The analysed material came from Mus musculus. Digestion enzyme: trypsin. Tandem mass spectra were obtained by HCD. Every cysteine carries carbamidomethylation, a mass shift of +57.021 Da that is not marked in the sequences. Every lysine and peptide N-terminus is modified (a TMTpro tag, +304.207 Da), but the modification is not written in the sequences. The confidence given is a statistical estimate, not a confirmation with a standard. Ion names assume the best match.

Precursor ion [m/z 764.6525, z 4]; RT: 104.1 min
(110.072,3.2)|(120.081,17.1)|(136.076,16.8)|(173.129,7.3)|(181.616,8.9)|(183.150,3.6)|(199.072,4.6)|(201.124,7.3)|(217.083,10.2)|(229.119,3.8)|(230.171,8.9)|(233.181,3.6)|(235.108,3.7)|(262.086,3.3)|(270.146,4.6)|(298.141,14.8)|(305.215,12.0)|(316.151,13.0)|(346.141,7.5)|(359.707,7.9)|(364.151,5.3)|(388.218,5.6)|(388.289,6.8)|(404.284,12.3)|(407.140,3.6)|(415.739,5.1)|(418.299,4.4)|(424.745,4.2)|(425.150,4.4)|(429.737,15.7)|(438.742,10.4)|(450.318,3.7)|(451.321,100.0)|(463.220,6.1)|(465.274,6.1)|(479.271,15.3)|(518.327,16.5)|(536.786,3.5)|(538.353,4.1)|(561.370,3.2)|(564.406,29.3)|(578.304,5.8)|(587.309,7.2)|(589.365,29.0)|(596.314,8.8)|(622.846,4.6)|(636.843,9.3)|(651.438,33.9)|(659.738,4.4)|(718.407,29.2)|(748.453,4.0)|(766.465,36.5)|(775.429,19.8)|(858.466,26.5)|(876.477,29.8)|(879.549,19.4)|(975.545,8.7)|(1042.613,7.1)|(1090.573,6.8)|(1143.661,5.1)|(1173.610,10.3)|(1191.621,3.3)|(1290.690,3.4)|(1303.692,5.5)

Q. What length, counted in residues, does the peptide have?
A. 22 residues.

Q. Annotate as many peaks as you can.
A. y1+ +K = 451.321, y2+ +L = 564.406, y3+ +S = 651.438, y4+ +D = 766.465, y5+ +L = 879.549, y6+ +Y = 1042.613, y7+ +T = 1143.661, y8+ +C = 1303.692, b1+ +V = 404.284, b2+ +N = 518.327, b3+ +A = 589.365, b4+ +E = 718.407, b5+ +G = 775.429, b6+ +T = 876.477, b7+ +V = 975.545, b8+ +D = 1090.573, b9+ +T = 1191.621, b10+ +V = 1290.690, y4-H2O+ = 748.453, b6-H2O+ = 858.466, b9-H2O+ = 1173.610, a3+ = 561.370, int. TV-CO = 173.129, int. DT-H2O = 199.072, int. TV = 201.124, int. DT = 217.083, int. EV = 229.119, int. FS = 235.108, int. CT = 262.086, int. TVD-H2O = 298.141, int. TVD = 316.151, int. FSE-H2O = 346.141, int. FSE = 364.151, int. CTY-H2O = 407.140, int. CTY = 425.150, int. DTVF = 463.220, immonium F = 120.081, immonium Y = 136.076, cleaved tag = 305.215

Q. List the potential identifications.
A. VNAEGTVDTVFSEVCTYLDSLK [confident]

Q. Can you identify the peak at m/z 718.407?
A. m/z 718.407 = b4+; the first 4 residues (VNAE), charge 1+.

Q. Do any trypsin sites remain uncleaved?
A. Count: 0.

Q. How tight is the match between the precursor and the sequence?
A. The deviation from the calculated m/z of 764.6502 is +3.0 ppm.

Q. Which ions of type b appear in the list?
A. b1, b2, b3, b4, b5, b6, b7, b8, b9 and b10.